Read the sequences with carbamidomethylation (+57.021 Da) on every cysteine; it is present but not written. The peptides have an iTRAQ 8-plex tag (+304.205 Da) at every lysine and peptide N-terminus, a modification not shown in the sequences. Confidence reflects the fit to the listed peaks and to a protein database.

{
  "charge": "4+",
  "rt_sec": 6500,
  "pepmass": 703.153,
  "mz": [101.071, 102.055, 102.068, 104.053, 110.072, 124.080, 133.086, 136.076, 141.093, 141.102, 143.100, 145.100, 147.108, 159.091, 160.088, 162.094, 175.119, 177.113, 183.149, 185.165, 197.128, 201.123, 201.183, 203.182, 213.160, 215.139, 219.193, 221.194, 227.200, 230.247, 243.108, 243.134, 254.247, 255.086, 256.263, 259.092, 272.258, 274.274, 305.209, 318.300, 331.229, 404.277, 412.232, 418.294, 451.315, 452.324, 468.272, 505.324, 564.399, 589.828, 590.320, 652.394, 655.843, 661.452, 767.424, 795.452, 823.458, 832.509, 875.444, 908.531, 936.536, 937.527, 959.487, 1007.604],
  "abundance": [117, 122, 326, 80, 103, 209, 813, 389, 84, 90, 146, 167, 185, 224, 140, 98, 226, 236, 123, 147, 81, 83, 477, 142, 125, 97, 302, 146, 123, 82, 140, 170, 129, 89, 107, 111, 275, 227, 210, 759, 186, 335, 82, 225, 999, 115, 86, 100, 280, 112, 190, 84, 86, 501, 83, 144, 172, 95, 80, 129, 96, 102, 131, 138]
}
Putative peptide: VTFNGLNQMIVIELGTNPLK (90%)
Mods: only the fixed ones
Formula: C113[13C]14H213N31[15N]2O35S
Monoisotopic mass: 2808.6033 Da
Matched intensity: 27%
Bond coverage: 8 of 19
Species: Homo sapiens
Residues whose order the peaks leave open: N4-G5, N7-N17
Fragment assignments: Imm-Q 101.071 | Imm-E 102.055 | Imm-M 104.053 | whole tag 305.209 | y3++ 331.229 | b1 404.277 | y1 451.315 | b2 505.324 | y2 564.399 | b3 652.394 | y3 661.452 | b5 823.458 | b6 936.536 | y14++ 937.527

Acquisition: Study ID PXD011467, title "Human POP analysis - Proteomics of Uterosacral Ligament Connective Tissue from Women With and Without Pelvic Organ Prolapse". Species of origin: Homo sapiens. The study looks for proteins that differ in uterosacral ligament connective tissue between women with pelvic organ prolapse and control women. Tissue from four prolapse patients and four controls was labelled with iTRAQ, and the labelled samples were pooled and analysed together; candidates were checked by western blot. The sample: material: uterosacral ligament connective tissue. Proteolytic enzyme: trypsin. Measurements were performed with Q Exactive as the instrument.